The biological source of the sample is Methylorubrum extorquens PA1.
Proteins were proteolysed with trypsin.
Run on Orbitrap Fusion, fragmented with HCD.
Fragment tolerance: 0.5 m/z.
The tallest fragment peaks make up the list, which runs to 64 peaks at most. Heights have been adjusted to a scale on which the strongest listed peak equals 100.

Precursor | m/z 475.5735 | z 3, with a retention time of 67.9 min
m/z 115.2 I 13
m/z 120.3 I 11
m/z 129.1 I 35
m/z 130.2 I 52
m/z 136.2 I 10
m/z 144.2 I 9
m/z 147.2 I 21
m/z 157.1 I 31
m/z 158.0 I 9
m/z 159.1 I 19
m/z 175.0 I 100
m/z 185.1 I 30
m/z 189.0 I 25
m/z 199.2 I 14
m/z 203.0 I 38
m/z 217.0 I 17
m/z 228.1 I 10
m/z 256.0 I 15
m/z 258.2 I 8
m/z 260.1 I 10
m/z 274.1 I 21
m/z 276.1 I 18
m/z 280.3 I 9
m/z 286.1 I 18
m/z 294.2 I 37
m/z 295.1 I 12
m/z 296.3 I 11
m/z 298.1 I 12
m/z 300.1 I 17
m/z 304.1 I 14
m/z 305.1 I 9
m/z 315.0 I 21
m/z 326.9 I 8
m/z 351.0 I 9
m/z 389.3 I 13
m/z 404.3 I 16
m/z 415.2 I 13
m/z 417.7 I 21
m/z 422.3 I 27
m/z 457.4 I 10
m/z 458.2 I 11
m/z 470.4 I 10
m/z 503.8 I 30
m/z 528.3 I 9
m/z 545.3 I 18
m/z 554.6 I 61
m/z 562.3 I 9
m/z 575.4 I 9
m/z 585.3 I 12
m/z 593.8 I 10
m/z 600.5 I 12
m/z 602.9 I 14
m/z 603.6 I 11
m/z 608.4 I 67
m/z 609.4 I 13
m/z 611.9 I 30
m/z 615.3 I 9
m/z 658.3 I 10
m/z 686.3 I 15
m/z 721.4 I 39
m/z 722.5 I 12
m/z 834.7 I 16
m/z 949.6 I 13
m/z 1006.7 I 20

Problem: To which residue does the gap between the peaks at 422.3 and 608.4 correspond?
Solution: Gap 186.1: tryptophan (W), residue mass 186.1.

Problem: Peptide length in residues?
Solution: A total of 12 residues.

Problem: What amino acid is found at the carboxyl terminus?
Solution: K = lysine.

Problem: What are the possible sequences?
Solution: DSDTGDLLWKFK (confidence 99%)

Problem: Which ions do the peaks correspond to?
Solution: y1 at 147.2, y2 at 294.2, y3 at 422.3, y4 at 608.4, y5 at 721.4, y6++ at 417.7, y7 at 949.6, y8 at 1006.7, y8++ at 503.8, y9++ at 554.6, y10++ at 611.9, b2 at 203.0, y1-H2O at 129.1, y3-H2O at 404.3, b2-H2O at 185.1, b3-H2O at 300.1, b7-H2O at 686.3, a2 at 175.0, imm. W at 159.1, y4 13C at 609.4, y5 13C at 722.5